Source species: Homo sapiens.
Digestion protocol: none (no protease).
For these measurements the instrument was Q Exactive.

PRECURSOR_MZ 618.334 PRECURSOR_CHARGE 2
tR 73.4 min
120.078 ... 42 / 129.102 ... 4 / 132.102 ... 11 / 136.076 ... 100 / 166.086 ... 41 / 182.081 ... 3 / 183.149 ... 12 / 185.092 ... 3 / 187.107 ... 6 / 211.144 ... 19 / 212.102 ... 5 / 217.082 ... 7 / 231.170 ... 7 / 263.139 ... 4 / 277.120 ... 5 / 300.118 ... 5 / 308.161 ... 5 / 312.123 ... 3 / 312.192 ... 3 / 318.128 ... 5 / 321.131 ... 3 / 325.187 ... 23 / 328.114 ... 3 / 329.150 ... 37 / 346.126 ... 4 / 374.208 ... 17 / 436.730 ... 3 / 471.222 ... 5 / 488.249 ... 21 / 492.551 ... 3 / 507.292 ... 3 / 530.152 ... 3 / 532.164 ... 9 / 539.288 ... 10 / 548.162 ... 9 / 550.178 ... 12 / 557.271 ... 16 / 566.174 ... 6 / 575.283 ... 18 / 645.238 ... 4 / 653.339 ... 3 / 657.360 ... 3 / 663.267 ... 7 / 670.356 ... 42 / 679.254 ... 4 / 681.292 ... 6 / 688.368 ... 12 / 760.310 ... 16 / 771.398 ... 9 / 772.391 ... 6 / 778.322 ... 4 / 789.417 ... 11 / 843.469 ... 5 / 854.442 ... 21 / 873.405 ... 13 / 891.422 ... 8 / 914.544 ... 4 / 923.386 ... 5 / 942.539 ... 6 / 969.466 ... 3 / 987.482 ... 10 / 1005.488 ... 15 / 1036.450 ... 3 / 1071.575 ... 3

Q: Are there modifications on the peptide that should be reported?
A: No, there is none to report.

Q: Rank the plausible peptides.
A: NPIYSITTDVL (confidence 99%)

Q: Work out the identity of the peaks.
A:
132.102 → y1
136.076 → imm Y
183.149 → internal PI-CO
211.144 → internal PI
212.102 → b2
217.082 → internal TD
231.170 → y2
300.118 → internal TTD-H2O
308.161 → b3-NH3
318.128 → internal TTD
325.187 → b3
374.208 → internal PIY
471.222 → b4-NH3
488.249 → b4
557.271 → b5-H2O
575.283 → b5
670.356 → b6-H2O
688.368 → b6
771.398 → b7-H2O
772.391 → b7-NH3
789.417 → b7
987.482 → b9-H2O
1005.488 → b9